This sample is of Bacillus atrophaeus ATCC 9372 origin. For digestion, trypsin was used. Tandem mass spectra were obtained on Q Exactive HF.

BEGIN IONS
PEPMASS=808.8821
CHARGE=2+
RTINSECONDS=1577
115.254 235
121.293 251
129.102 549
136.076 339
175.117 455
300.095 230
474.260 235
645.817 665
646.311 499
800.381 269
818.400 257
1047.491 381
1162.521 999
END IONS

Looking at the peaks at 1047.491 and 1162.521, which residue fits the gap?
The spacing of 115.030 matches aspartate (D), whose residue mass is 115.027.

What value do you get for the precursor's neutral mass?
Taking the proton mass 1.00728 off the m/z and then multiplying by 2 gives 1615.750 Da.

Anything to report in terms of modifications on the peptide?
The answer is no.

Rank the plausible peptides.
* YYKDQTQSEVAER: confident

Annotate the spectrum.
| m/z | ion |
|---|---|
| 136.08 | imm(Y) |
| 175.12 | y1+ |
| 474.26 | y4+ |
| 645.82 | y11++ |
| 800.38 | prec-NH3++ |
| 818.40 | y7+ |
| 1047.49 | y9+ |
| 1162.52 | y10+ |